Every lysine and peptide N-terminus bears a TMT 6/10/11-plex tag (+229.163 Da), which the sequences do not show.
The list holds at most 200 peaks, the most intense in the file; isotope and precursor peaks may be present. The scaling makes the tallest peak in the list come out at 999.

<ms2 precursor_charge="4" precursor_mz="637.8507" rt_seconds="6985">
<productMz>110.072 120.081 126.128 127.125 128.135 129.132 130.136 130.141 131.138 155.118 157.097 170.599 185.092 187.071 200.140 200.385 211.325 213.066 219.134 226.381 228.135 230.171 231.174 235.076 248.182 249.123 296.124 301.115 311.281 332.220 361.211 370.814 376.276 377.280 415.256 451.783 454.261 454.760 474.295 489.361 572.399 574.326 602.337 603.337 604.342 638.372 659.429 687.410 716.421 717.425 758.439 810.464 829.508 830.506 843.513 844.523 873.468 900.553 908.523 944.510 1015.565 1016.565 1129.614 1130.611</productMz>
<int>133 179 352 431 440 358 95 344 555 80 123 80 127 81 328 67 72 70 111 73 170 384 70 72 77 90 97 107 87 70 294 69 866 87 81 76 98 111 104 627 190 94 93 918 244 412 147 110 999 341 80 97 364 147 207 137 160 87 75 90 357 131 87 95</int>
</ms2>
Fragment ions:
y1+ +K: 376.276
y2+ +L: 489.361
y5+ +SSM(+15.99): 810.464
y6++ +P: 454.261
b1+ +M: 361.211
b2+ +I: 474.295
b3+ +E: 603.337
b4+ +L: 716.421
b5+ +L: 829.508
b6+ +A: 900.553
b7+ +D: 1015.565
b8+ +N: 1129.614
y3-CH4SO+: 572.399
y4-CH4SO+: 659.429
y6-CH4SO+: 843.513
int. PS-CO: 157.097
int. PS: 185.092
int. AD: 187.071
int. NI-CO: 200.140
int. NI: 228.135
int. SM(+15.99): 235.076
int. ADN: 301.115
tag ion: 230.171
tag reporter: 126.128
tag reporter: 127.125
tag reporter: 128.135
tag reporter: 129.132
tag reporter: 130.136
tag reporter: 130.141
tag reporter: 131.138
tag ion isotope: 231.174
y1+ isotope: 377.280
y6++ isotope: 454.760
b3+ isotope: 604.342
b4+ isotope: 717.425
b5+ isotope: 830.506
y6-CH4SO+ isotope: 844.523
b7+ isotope: 1016.565
b8+ isotope: 1130.611
Top candidate: MIELLADNINLGDPSSM(+15.99)LK - 99%
Modifications: oxidation on M17
Formula: C105[13C]8H192N24[15N]2O35S2
Calculated monoisotopic mass: 2547.3694 Da
Matched intensity: 80%
Cleavages seen: 12 of 18
From protein: HEAT repeat-containing protein 1 (HEATR1, Q9H583)
Residues: 664-682
Taxon: Homo sapiens
Precursor neutral mass: 2547.374 Da

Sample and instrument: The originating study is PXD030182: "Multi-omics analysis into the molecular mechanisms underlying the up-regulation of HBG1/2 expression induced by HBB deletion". This one is from Homo sapiens. The sample: strain: HUDEP2; material: cells; mixed conditions: wild type and HBB knockout. Cleaved with trypsin. Instrument used: LTQ Orbitrap. Fragmentation used: HCD.